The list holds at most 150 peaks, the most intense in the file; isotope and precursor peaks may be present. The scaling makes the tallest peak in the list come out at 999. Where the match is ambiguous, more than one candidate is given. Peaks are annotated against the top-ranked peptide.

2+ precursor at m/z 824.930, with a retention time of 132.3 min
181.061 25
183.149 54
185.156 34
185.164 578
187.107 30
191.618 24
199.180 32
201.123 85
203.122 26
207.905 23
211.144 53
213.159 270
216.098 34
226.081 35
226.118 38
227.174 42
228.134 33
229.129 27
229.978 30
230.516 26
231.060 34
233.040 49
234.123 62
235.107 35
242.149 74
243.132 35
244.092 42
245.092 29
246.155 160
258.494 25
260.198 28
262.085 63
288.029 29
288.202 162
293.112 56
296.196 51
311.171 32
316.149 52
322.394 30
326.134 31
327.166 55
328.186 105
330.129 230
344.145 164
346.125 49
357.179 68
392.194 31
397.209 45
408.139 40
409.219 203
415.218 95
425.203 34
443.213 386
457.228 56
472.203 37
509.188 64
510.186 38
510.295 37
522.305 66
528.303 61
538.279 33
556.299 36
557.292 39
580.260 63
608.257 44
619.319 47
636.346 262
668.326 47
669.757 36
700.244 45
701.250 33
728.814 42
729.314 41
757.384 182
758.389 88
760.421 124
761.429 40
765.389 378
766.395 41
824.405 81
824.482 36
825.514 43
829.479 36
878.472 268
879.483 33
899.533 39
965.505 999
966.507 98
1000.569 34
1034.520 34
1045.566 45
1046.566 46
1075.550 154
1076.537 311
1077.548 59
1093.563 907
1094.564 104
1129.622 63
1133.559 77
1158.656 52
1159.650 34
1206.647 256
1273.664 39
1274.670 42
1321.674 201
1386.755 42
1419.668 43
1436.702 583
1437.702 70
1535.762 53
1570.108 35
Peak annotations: 185.16 [a2], 201.12 [internal SL], 213.16 [b2], 216.10 [internal QS], 226.08 [internal EN-H2O], 228.13 [internal NI], 229.13 [y2-NH3], 231.06 [internal DD], 235.11 [internal YA], 242.15 [internal IQ], 243.13 [internal LE], 244.09 [internal EN], 246.16 [y2], 328.19 [b3], 330.13 [internal VDD], 344.15 [internal DDI], 357.18 [internal DIQ], 392.19 [y3-NH3], 409.22 [y3], 415.22 [a4], 425.20 [b4-H2O], 443.21 [b4], 472.20 [internal DDIQ], 522.31 [y4], 528.30 [a5], 556.30 [b5], 619.32 [y5-NH3], 636.35 [y5], 765.39 [y6], 766.40 [y6 M+1], 878.47 [y7], 879.48 [y7 M+1], 965.51 [y8], 966.51 [y8 M+1], 1075.55 [y9-H2O], 1076.54 [y9-NH3], 1077.55 [y9-NH3 M+1], 1093.56 [y9], 1094.56 [y9 M+1], 1206.65 [y10], 1321.67 [y11], 1419.67 [y12-NH3], 1436.70 [y12], 1437.70 [y12 M+1], 1535.76 [y13]
Call: IVDDIQSLENIYAR
Estimated confidence: 99%
Theoretical neutral mass: 1647.8468 Da; Source protein: ABC transporter, ATP-binding protein CydC (cydC, Q8KBG5); Location: 119-132; Protein's organism: Chlorobaculum tepidum; Measured neutral mass: 1647.845 Da; Residues whose order the peaks leave open: A13-R14

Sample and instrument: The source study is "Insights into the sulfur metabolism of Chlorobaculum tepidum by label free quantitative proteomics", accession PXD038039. Sample from Chlorobaculum tepidum TLS. Sample details: material: whole cell lysate; time: 20 hours post incubation. Protease used: trypsin. Peptide fragmentation: HCD.